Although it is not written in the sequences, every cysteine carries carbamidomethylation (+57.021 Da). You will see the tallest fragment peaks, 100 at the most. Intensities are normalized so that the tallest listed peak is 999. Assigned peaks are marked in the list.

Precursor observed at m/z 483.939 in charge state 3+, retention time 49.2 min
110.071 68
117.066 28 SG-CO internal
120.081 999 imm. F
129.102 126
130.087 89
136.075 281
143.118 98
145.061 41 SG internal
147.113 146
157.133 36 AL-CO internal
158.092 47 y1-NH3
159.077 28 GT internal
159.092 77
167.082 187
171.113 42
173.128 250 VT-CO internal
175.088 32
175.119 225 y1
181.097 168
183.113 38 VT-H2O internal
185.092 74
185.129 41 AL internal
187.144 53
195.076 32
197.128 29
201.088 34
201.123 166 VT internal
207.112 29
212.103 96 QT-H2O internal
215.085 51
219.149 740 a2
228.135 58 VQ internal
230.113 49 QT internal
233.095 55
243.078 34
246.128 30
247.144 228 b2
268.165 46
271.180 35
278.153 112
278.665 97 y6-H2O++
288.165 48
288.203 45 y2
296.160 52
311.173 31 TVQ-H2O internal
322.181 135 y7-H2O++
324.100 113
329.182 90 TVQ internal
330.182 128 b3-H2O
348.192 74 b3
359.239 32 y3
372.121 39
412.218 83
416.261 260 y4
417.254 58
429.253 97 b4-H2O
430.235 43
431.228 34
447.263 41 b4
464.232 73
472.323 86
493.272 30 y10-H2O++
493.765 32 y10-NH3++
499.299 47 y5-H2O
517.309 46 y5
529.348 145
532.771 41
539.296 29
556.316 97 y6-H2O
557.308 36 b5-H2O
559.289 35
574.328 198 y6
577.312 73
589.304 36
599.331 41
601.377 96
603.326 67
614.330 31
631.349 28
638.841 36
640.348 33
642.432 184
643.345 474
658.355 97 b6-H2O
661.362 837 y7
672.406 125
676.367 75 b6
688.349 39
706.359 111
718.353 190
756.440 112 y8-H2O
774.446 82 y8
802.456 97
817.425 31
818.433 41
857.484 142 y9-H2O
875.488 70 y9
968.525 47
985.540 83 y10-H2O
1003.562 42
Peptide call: FVTVQTISGTGALR
Posterior probability: 0.99
Not ruled out: none
Modifications: none
Elemental formula: C64H108N18O20
Calculated monoisotopic mass: 1448.7987 Da
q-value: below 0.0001
Precursor neutral mass: 1448.795 Da

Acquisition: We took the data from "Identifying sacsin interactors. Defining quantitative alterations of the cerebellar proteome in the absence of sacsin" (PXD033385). Species in the dataset: Homo sapiens and Mus musculus. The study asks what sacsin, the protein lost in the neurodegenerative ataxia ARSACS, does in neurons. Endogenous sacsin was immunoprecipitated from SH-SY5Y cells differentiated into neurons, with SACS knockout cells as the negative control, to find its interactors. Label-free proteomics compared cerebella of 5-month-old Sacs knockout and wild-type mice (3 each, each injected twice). Recorded for this sample: strain: C57BL/6; material: cerebellum; genotype: wild type; extract: whole tissue lysate (8 M urea); method: Orbitrap Exploris 480. Peptides were produced with trypsin as the protease. These are HCD spectra.